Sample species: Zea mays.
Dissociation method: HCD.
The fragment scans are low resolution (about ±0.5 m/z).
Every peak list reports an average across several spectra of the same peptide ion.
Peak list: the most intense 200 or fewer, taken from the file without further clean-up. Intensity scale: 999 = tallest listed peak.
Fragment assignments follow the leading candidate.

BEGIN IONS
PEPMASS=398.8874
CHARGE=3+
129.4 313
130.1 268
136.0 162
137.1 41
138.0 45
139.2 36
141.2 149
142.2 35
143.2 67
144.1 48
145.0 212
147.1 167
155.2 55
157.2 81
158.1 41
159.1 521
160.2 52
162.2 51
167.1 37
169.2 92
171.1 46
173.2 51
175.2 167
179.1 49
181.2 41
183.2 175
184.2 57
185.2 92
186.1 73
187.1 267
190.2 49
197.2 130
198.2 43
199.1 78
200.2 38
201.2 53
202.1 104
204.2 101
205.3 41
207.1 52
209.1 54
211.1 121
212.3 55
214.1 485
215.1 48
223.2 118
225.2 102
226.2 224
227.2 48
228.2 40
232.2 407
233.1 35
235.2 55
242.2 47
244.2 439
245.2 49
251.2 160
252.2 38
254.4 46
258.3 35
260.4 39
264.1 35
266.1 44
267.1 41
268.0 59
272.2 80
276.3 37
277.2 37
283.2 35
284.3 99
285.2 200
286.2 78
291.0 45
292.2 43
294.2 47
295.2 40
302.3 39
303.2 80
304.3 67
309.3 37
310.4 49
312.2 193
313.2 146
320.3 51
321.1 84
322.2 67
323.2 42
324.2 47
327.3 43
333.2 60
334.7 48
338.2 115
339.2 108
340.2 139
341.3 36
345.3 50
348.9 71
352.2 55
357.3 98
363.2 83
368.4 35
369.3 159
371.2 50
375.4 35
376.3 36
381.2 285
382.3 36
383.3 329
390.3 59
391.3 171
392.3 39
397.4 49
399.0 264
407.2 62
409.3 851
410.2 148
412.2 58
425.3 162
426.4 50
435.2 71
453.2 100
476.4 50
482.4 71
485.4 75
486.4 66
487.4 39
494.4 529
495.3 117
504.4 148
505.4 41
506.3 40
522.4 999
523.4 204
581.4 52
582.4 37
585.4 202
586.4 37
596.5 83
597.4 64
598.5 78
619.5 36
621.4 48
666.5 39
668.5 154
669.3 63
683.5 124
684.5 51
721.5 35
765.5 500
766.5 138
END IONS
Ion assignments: 147.1 = y1 +K, 357.3 = y3 +IP, 494.4 = y4 +H, 581.4 = y5 +S, 668.5 = y6 +S, 765.5 = y7 +P, 383.3 = y7^2, 187.1 = b2 +VS, 169.2 = b2-H2O, 159.1 = a2, 226.2 = y2-H2O or b3-H2O, 244.2 = y2 or b3, 495.3 = y4 isotope, 669.3 = y6 isotope, 766.5 = y7 isotope
Top candidate: VSGSVPSSHIPK, confident
Modified residues: none
Chemical formula: C52H87N15O17
Monoisotopic mass: 1193.6404 Da
Matched intensity: 22%
Backbone bonds with an ion: 7 of 11
Stretches of unproven order: V1-S2, G3-V5, I10-P11